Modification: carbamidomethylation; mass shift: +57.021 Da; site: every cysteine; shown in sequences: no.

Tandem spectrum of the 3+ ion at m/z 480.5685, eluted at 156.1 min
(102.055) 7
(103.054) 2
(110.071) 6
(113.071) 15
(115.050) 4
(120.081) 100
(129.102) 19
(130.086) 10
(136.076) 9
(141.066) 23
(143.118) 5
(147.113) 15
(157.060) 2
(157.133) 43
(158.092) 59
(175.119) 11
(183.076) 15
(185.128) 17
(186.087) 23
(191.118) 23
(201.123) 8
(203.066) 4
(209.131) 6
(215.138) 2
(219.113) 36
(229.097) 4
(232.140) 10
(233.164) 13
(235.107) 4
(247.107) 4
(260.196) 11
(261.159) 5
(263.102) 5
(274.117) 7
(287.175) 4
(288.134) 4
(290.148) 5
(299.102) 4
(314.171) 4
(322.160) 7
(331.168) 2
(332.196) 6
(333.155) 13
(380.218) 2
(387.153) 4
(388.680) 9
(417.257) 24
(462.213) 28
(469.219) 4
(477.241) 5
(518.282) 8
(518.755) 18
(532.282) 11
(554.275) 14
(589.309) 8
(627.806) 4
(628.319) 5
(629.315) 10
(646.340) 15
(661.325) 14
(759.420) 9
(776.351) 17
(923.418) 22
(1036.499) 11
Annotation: 102.06 is immonium E | 120.08 is immonium F | 157.13 is int. AL-CO | 158.09 is a2 | 175.12 is y1 | 185.13 is int. AL | 186.09 is b2 | 191.12 is int. AF-CO | 209.13 is y4^2 | 219.11 is int. AF | 232.14 is y2 | 233.16 is int. LF-CO | 235.11 is int. FD-CO | 261.16 is int. LF | 263.10 is int. FD | 290.15 is int. AFA | 322.16 is y6-H2O^2 | 331.17 is y6^2 | 332.20 is int. FAL | 333.16 is b3 | 388.68 is y7^2 | 417.26 is y4 | 462.21 is y8^2 | 518.76 is y9^2 | 532.28 is y5 | 554.28 is y10^2 | 627.81 is y11^2 | 646.34 is b6-H2O | 661.33 is y6 | 776.35 is y7 | 923.42 is y8 | 1036.50 is y9
Potential peptides:
#1 NAFALFDEDGKGR, 99%
Modifications: none | Monoisotopic mass: 1438.6841 Da | Precursor mass error: -0.3 ppm | Intensity explained: 71% | Backbone bonds with an ion: 10 of 12 | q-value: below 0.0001 | From protein: EF-hand domain-containing protein (TRIADDRAFT_38442, B3SB79) | Residues: 105-117 | Stretches of unproven order: N1-A2, G10-K11

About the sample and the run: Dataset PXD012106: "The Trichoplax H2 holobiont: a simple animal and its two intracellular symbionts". The sample was taken from Trichoplax sp. H2. Sample details: material: whole animals. The digest was prepared with trypsin. The peptide ions were fragmented by HCD; the mass spectrometer was Q Exactive.